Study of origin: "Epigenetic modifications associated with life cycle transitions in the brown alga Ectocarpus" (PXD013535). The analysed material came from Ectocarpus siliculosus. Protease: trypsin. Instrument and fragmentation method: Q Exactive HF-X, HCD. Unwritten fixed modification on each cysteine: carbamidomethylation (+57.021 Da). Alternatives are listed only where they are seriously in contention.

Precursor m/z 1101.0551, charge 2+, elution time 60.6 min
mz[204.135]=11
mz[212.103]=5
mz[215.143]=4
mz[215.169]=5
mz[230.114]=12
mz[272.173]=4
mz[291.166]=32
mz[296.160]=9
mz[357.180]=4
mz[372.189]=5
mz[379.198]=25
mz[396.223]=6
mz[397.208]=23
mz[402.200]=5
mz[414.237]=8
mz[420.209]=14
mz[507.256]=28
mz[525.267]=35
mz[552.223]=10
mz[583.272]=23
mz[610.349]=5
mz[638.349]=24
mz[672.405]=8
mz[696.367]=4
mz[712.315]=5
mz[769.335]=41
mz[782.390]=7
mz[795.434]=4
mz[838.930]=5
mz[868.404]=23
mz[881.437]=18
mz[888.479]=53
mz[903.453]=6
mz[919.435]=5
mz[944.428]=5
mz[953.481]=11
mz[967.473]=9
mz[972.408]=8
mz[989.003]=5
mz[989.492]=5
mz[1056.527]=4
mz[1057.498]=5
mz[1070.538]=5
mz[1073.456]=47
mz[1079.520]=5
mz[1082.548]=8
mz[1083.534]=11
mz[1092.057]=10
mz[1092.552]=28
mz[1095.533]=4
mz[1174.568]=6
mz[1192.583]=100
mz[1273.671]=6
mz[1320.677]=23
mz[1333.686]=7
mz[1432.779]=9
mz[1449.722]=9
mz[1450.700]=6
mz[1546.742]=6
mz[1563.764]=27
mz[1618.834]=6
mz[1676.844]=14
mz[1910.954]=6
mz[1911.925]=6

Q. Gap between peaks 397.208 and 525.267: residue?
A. A difference of 128.059 is observed; it matches glutamine (Q), residue mass 128.059.

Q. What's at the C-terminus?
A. Lysine, written K.

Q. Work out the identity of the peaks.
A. 204.135 (y2 +GK), 291.166 (y3 +S), 420.209 (y4 +E), 583.272 (y5 +Y), 712.315 (y6 +E), 769.335 (y7 +G), 868.404 (y8 +V), 967.473 (y9 +V), 1095.533 (y10 +Q), 1192.583 (y11 +P), 1320.677 (y12 +K), 1449.722 (y13 +E), 1563.764 (y14 +N), 782.390 (y14²⁺), 1676.844 (y15 +I), 838.930 (y15²⁺), 953.481 (y17²⁺ +TQ), 989.003 (y18²⁺ +A), 296.160 (b3 +(-17.03)-QLA), 397.208 (b4 +T), 525.267 (b5 +Q), 638.349 (b6 +I), 881.437 (b8 +NE), 1432.779 (b13), 1618.834 (b15 +GE), 1910.954 (b17 +YE), 402.200 (y4-H2O), 1174.568 (y11-H2O), 1546.742 (y14-NH3), 379.198 (b4-H2O), 507.256 (b5-H2O), 1092.057 (parent-H2O²⁺), 1092.552 (parent-NH3²⁺), 212.103 (int TQ-H2O), 230.114 (int TQ), 357.180 (int INE), 372.189 (int NEK), 414.237 (int LATQ)

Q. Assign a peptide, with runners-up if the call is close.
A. (-17.03)-QLATQINEKPQVVGEYESGK
Reliability: 99%
Next best: n/a

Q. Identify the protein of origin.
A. Flagellar associated protein, transcriptional coactivator-like protein (Esi_0061_0121, D8LR14), residues 92 to 111.